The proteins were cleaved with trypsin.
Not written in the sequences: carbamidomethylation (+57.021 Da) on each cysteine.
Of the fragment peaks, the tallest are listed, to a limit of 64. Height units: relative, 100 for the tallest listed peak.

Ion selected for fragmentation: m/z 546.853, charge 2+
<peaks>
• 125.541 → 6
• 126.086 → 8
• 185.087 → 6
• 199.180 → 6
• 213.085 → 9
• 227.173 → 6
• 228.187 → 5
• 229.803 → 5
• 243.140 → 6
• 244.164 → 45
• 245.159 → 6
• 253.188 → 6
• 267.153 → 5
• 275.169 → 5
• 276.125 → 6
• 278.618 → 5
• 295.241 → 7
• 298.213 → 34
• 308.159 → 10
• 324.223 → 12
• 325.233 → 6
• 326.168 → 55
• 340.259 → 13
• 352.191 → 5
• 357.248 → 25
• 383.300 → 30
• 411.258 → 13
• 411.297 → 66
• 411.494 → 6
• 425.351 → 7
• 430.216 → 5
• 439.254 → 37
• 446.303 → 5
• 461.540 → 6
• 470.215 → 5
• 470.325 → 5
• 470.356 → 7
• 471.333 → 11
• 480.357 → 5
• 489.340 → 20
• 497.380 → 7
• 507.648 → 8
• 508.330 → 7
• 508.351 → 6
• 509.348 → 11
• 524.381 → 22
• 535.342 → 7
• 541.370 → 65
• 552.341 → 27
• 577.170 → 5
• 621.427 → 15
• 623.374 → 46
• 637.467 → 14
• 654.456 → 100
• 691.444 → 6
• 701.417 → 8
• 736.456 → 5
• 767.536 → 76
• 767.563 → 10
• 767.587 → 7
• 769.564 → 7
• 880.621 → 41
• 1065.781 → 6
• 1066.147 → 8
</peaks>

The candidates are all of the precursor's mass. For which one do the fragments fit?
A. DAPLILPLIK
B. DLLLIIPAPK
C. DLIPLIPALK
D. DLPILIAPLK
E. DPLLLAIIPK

E. b and y ions that find a matching peak: 3 for A, 2 for B, 5 for C, 9 for D and 13 for E.

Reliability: 99%
Explained peaks: 654.456 y6, 767.536 y7, 411.297 internal LLLA, 541.370 y5, 326.168 b3, 623.374 b6, 244.164 y2, 880.621 y8, 439.254 b4, 298.213 internal LLA, 552.341 b5, 357.248 y3, 489.340 y9++, 621.427 internal PLLLAI, 411.258 a4, 340.259 internal LLL, 308.159 b3-H2O, 213.085 b2, 508.351 internal PLLLA, 199.180 internal LL-CO, 227.173 internal LL, 736.456 b7